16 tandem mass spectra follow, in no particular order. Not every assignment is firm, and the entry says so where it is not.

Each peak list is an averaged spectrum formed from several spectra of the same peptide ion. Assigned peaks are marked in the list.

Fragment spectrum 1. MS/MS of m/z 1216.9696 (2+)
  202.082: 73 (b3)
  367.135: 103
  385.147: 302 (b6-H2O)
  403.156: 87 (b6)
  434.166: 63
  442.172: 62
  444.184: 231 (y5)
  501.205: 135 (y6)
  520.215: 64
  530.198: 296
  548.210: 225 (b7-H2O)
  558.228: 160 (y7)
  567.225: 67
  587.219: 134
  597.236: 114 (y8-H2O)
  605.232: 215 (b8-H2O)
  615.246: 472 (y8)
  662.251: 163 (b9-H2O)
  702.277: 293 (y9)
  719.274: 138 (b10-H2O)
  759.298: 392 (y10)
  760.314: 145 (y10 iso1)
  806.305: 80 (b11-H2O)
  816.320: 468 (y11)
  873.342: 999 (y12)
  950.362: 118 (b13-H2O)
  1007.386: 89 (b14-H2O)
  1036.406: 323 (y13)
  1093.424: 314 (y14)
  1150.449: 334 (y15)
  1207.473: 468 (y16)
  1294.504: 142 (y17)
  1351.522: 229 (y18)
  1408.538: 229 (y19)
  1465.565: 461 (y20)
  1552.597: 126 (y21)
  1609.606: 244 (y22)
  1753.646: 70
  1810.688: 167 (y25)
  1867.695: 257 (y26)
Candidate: GGSGGSYGGGSGSGGGSGGGYGGGSGGGHSGGS
Reliability: very strong, 99%
Calculated monoisotopic mass: 2431.9246 Da
Order taken from the database: G1-S3, G4-S6, G9-S11, H29-S33

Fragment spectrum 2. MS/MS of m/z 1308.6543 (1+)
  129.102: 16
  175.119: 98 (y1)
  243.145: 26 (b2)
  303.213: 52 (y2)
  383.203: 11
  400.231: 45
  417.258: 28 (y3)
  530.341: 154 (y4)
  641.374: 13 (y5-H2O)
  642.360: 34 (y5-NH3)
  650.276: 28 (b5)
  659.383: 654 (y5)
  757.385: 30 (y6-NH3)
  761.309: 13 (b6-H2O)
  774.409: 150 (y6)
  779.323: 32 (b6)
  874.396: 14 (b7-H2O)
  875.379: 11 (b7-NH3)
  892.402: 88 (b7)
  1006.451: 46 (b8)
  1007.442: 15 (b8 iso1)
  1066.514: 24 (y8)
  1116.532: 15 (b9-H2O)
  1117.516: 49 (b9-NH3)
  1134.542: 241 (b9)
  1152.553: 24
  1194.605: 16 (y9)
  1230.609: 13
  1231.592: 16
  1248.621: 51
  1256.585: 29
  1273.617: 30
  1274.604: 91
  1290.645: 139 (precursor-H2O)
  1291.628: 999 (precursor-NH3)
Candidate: NKYEDEINKR
Reliability: very strong, 99%
Calculated monoisotopic mass: 1307.6470 Da
Order taken from the database: Y3-E4

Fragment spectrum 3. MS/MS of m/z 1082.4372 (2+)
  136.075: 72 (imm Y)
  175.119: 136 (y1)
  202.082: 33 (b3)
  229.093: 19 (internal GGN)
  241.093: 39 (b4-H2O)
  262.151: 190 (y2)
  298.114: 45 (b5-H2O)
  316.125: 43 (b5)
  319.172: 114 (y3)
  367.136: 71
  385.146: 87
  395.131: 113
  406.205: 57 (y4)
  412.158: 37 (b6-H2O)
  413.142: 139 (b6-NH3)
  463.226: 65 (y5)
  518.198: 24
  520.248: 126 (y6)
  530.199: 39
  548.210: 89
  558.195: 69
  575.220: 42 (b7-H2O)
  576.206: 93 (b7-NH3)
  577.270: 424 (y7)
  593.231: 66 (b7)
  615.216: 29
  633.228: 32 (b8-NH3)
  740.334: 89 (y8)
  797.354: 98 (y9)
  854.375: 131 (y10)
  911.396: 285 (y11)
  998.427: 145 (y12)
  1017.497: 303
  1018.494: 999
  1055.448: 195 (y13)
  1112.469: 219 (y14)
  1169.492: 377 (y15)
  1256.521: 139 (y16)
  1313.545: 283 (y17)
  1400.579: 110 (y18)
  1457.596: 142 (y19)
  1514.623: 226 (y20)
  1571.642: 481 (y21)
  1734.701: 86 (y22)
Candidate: GGSGGNYGGGSGSGGGSGGGYGGGSGSR
Reliability: very strong, 99%
Calculated monoisotopic mass: 2162.8598 Da
Order taken from the database: G1-S3

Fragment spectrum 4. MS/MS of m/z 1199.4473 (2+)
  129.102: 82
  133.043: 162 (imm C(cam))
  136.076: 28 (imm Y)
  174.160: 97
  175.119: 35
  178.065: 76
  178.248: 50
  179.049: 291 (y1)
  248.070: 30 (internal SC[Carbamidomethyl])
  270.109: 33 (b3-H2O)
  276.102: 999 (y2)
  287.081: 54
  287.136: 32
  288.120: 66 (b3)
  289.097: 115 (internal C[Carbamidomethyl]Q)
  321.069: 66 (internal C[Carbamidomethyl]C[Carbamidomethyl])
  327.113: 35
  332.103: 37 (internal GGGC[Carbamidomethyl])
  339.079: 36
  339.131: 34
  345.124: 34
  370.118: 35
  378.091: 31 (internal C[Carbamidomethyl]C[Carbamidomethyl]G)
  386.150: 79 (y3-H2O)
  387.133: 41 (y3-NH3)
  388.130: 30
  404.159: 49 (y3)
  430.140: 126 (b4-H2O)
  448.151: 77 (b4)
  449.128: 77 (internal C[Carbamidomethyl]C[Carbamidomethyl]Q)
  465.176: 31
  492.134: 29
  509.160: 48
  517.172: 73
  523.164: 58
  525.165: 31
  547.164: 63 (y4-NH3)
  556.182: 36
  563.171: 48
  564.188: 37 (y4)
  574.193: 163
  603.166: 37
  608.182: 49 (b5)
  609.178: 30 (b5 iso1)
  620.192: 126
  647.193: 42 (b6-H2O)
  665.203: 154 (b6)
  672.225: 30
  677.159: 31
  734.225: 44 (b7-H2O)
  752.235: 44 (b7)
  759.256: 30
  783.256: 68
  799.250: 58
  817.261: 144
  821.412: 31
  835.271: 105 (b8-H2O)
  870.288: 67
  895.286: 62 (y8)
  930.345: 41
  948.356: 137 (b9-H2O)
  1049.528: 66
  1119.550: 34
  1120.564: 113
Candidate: [Acetyl]-TGSC[Carbamidomethyl]C[Carbamidomethyl]GSTLSSLSYGGGC[Carbamidomethyl]C[Carbamidomethyl]QPC[Carbamidomethyl]
Reliability: strong, 90%
Calculated monoisotopic mass: 2396.8800 Da
Order taken from the database: T1-S3, T8-Y14, G15-C18

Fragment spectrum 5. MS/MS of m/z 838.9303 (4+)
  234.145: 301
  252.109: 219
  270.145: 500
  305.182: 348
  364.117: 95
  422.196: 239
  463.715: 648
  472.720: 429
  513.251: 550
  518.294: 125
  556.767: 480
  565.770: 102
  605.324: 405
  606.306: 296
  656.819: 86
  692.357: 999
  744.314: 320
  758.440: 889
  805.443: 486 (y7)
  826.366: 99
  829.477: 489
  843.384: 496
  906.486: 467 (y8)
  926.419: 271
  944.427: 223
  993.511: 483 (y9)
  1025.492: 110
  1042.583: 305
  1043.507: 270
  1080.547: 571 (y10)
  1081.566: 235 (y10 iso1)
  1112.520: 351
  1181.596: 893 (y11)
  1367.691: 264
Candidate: GQEFVWDYVILDEAHKIKTSSTKSAIC[Carbamidomethyl]AR
Reliability: weak, 60%

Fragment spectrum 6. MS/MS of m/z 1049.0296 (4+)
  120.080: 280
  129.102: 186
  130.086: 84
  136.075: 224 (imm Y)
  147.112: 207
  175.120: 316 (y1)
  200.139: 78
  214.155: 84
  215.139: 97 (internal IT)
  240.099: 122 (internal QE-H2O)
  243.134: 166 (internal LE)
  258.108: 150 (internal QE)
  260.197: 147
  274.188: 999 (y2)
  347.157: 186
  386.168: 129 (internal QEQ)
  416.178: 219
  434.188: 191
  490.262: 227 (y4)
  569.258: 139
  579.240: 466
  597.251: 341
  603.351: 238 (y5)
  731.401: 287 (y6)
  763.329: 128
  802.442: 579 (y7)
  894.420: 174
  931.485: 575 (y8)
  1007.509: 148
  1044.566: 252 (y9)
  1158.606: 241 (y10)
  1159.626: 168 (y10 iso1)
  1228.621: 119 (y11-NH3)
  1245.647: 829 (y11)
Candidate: AALEKSLEDTKNRYC[Carbamidomethyl]GQLQMIQEQISNLEAQITDVR
Reliability: strong, 90%
Calculated monoisotopic mass: 4192.0893 Da
Order taken from the database: A1-I25, T33-D34

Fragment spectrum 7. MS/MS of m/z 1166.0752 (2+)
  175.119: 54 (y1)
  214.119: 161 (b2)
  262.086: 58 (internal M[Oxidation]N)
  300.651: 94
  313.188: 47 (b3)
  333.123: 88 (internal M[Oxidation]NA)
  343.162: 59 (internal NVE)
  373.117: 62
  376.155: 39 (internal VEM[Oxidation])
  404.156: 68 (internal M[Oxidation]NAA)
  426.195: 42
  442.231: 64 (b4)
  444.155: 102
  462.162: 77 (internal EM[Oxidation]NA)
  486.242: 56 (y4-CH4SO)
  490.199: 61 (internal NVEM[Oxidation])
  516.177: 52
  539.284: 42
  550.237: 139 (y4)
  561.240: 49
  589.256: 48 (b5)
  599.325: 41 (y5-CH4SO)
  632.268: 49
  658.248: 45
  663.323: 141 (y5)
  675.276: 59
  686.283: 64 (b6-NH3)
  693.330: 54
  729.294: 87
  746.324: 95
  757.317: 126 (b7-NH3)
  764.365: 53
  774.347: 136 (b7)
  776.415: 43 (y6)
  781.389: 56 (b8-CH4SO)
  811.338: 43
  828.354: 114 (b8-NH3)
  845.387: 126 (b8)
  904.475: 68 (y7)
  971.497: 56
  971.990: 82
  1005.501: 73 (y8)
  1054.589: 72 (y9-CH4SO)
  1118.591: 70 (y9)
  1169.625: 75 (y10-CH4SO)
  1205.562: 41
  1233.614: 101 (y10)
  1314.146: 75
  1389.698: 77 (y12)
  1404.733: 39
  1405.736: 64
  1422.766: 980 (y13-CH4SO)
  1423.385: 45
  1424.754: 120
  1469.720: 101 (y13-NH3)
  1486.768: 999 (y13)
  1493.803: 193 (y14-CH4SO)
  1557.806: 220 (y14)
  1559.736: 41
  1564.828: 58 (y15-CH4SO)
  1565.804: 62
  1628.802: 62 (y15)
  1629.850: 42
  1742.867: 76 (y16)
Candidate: VNVEM[Oxidation]NAAPGVDLTQLLNNM[Oxidation]R
Reliability: very strong, 99%
Calculated monoisotopic mass: 2330.1359 Da
Order taken from the database: V1-N2, G10-V11, N18-M20

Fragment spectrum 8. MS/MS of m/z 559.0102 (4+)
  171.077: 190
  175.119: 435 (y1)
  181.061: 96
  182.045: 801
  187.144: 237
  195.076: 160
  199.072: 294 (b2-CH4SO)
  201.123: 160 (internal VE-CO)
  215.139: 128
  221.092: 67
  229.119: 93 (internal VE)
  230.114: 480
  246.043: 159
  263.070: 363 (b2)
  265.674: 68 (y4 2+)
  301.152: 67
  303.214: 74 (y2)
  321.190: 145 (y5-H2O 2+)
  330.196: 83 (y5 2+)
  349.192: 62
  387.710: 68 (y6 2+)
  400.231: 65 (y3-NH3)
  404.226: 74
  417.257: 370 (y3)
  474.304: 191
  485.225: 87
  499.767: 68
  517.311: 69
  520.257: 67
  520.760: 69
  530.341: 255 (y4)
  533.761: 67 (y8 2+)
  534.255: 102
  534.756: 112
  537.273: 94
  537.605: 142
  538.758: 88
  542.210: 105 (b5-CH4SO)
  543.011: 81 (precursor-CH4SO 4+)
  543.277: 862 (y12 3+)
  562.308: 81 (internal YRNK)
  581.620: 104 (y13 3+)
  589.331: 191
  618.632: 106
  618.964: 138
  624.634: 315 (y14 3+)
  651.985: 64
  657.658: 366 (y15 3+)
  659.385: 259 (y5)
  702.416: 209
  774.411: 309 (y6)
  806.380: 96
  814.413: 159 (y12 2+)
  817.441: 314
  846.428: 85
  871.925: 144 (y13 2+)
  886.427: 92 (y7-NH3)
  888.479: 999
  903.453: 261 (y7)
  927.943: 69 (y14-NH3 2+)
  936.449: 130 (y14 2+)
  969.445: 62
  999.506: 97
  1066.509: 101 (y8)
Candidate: DM[Oxidation]VEDYRNKYEDEINKR
Reliability: very strong, 99%
Calculated monoisotopic mass: 2232.0117 Da
Order taken from the database: D1-M2, Y6-K9

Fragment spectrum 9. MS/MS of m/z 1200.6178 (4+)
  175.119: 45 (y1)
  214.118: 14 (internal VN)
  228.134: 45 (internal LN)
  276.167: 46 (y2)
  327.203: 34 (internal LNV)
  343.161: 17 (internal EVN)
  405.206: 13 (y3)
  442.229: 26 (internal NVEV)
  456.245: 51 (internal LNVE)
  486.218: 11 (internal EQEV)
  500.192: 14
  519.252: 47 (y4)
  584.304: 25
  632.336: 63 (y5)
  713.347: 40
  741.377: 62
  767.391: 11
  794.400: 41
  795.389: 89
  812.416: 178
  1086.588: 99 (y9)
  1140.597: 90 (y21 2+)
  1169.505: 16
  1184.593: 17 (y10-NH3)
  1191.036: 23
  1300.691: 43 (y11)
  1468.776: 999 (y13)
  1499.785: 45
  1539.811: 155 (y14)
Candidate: LSLKQNHEQEVNTLRC[Carbamidomethyl]QLGDRLNVEVDAAPAVDLNQVLNETR
Reliability: weak, 60%

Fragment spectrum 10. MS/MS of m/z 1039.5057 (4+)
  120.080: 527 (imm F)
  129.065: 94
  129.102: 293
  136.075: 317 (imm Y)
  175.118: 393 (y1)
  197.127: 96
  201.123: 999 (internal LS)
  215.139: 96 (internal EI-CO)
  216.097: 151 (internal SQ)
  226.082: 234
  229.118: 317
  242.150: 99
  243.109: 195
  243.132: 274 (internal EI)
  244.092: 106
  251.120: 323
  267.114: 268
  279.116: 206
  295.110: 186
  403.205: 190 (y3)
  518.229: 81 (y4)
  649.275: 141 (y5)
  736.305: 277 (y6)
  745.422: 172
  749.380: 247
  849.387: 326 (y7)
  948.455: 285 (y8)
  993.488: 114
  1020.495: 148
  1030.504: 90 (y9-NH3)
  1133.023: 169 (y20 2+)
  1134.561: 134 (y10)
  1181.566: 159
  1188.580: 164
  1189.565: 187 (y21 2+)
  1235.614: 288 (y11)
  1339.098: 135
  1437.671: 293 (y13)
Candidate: LNDEINFLKVLYDAELSQM[Oxidation]QTHVSDTSVVLSMDNNR
Reliability: strong, 90%
Calculated monoisotopic mass: 4153.9936 Da
Order taken from the database: L1-E15, S17-V23, S24-D25, S27-V28

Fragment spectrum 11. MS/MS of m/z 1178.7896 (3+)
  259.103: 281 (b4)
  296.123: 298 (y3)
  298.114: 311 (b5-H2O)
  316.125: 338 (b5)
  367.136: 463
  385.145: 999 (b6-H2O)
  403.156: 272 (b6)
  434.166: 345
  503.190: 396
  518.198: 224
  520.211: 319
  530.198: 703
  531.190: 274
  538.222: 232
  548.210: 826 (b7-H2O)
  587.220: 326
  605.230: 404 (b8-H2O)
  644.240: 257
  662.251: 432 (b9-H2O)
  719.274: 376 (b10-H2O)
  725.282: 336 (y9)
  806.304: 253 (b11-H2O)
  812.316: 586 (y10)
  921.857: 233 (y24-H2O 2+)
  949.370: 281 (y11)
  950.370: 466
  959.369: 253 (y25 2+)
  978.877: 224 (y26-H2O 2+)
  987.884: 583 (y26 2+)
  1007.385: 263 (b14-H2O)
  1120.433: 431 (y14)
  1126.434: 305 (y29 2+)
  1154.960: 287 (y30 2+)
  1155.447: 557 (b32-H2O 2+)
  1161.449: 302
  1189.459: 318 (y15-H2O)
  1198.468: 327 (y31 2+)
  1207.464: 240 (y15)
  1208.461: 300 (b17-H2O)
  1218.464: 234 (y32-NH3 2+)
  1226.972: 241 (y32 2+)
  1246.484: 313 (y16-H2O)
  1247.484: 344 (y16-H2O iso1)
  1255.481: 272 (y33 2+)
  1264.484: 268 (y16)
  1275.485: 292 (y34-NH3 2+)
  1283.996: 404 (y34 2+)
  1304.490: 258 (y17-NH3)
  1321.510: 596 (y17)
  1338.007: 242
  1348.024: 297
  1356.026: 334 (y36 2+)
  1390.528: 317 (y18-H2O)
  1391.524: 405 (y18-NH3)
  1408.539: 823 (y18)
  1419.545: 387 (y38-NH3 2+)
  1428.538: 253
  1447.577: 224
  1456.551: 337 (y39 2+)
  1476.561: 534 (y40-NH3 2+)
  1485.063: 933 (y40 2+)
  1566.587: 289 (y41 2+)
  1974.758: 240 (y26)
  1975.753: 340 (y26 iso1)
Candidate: GGSGGSYGGGSGSGGGSGGGYGGGSGGGHSGGSGGGHSGGSGGNYGG
Reliability: very strong, 99%
Calculated monoisotopic mass: 3533.3470 Da
Order taken from the database: G1-G4, G9-S11, G12-S13, G19-Y21, G23-H29, G39-N44, Y45-G47

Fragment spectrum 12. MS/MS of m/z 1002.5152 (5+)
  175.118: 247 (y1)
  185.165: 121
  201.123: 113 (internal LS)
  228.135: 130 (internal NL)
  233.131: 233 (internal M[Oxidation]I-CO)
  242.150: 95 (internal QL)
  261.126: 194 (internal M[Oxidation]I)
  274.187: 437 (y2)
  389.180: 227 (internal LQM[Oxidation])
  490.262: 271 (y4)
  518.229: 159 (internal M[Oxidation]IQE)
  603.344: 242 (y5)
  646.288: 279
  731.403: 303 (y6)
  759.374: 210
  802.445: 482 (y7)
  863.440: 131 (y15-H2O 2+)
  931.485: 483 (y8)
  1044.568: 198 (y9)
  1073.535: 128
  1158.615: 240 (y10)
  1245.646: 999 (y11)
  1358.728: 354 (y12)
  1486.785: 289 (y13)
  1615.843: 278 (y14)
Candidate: QSQLSKKAALEKSLEDTKNRYC[Carbamidomethyl]GQLQM[Oxidation]IQEQISNLEAQITDVR
Reliability: strong, 90%
Calculated monoisotopic mass: 5007.5394 Da
Order taken from the database: Q1-Q29, T40-D41

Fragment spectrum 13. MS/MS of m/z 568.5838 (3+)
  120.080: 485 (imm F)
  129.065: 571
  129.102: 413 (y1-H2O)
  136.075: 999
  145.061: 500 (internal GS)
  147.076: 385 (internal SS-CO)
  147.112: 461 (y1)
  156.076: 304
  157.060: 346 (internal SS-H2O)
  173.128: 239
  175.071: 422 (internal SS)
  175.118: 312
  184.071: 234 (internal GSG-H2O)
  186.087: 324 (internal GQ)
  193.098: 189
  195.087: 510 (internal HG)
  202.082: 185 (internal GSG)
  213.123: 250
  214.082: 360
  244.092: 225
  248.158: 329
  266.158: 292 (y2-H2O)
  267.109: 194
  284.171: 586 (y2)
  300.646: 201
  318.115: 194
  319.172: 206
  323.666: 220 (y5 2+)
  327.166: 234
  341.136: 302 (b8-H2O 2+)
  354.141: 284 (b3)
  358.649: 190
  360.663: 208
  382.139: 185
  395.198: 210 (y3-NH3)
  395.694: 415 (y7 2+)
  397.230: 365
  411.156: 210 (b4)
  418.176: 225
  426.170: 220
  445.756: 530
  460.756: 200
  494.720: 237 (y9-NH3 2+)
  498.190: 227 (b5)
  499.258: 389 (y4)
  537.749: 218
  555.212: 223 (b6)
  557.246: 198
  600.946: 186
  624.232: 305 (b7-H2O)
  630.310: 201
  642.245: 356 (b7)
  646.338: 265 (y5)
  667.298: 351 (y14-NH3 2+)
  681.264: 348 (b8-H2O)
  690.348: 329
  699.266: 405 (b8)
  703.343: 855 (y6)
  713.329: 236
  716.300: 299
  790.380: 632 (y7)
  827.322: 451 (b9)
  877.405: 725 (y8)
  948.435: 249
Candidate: DTHGSGSGQSSGFSQHK
Reliability: very strong, 99%
Calculated monoisotopic mass: 1702.7295 Da
Order taken from the database: D1-H3, S14-Q15

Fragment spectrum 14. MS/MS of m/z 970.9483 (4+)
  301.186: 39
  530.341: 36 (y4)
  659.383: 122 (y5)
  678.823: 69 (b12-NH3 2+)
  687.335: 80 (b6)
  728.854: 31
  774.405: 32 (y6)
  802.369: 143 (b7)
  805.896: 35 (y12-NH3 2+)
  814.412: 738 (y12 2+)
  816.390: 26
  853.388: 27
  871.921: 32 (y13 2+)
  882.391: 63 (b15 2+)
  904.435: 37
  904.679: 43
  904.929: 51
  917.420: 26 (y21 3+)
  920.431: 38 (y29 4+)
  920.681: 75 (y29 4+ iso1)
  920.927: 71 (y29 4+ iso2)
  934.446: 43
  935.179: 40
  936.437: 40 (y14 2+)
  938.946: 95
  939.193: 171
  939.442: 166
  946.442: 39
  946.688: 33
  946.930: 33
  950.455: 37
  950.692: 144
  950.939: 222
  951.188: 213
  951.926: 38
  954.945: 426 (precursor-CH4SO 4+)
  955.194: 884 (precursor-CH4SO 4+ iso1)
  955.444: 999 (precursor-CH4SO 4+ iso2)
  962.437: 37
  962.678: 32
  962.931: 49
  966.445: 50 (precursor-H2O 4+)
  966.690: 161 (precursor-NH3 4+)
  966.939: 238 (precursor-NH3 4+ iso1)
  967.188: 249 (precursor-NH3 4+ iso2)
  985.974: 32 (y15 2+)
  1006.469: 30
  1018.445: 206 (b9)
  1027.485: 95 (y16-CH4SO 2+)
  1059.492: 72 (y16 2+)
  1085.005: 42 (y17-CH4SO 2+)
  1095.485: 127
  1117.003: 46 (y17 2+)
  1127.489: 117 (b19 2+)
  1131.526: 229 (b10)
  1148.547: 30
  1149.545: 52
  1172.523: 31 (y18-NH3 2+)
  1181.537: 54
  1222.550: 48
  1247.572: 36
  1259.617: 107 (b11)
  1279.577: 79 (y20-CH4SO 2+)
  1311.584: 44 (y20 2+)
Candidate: SDQSRLDSELKNM[Oxidation]QDM[Oxidation]VEDYRNKYEDEINKR
Reliability: strong, 90%
Calculated monoisotopic mass: 3879.7640 Da
Order taken from the database: S1-D2, Q3-L6, S8-E9, N12-Q14, Y20-E25, I28-R31

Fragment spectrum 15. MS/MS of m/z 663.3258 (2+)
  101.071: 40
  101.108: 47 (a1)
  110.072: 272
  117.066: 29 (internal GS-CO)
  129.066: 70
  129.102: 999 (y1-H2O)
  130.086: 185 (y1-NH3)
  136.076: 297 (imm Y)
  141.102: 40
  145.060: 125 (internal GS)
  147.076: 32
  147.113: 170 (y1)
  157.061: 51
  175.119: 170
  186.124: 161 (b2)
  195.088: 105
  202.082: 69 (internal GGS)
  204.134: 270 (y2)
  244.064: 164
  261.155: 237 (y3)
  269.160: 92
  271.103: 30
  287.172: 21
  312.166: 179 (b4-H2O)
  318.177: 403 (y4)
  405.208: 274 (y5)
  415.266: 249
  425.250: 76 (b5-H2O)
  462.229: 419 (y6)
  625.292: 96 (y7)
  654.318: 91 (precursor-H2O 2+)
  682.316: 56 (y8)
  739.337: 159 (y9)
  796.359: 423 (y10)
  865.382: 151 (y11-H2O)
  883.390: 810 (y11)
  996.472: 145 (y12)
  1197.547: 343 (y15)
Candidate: KGGSISGGGYGSGGGK
Reliability: very strong, 99%
Calculated monoisotopic mass: 1324.6371 Da
Order taken from the database: G3-S4

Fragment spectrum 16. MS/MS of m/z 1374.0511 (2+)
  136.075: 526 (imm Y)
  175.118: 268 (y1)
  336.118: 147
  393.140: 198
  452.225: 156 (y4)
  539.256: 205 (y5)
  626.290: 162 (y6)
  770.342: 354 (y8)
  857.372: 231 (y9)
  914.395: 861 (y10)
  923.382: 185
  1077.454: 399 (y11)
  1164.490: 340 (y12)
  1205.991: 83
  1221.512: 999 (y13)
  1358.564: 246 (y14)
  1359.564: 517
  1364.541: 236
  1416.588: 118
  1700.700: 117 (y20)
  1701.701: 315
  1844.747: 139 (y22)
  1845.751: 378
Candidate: SSYGSGGGSYGSGGGGGGHGSYGSGSSSGGYR
Reliability: strong, 90%
Calculated monoisotopic mass: 2746.0876 Da
Order taken from the database: S1-Y10, G11-S12, G25-S26, G29-Y31

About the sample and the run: Taxonomy: Homo sapiens. MS2 fragmentation method: HCD.